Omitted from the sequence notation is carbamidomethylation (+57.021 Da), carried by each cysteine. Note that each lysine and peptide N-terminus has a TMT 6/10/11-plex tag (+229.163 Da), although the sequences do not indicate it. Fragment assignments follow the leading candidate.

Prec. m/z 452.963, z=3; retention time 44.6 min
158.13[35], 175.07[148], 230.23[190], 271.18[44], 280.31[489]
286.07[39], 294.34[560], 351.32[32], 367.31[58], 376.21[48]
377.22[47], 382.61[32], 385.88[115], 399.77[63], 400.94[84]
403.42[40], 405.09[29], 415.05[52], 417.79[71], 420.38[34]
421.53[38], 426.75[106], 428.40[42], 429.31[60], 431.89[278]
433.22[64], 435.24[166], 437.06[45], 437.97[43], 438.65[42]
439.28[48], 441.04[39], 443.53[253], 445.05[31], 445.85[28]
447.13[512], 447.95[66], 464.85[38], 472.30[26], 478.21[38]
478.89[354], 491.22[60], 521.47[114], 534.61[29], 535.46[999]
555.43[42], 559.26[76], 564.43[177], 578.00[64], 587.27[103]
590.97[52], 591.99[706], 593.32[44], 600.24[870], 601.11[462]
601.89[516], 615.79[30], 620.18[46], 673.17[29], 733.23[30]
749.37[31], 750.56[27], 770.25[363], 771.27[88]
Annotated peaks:
| m/z | ion |
|---|---|
| 175.07 | y1 +R |
| 400.94 | y3 +LL |
| 472.30 | y4 +A |
| 280.31 | y5^2+ +S |
| 673.17 | y6 +N |
| 770.25 | y7 +P |
| 385.88 | y7^2+ |
| 587.27 | b1 +K |
| 294.34 | b1^2+ |
| 443.53 | b4^2+ +PNS |
| 478.89 | b5^2+ +A |
| 535.46 | b6^2+ +L |
| 591.99 | b7^2+ +L |
| 447.13 | precursor-H2O^3+ |
| 771.27 | y7 iso1 |
ID: KPNSALLR (99%)
Mods: only the fixed ones | Molecular formula: C55[13C]8H111N15[15N]2O15 | Monoisotopic mass: 1355.8655 Da | Share of listed intensity explained: 51% | Bonds covered: 7 of 7 | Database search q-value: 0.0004 | Order not shown by the fragments: none

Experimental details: Sample source (organism): Mus musculus. enzyme=trypsin. The spectra were recorded with CID fragmentation. Fragment tolerance: 0.5 m/z.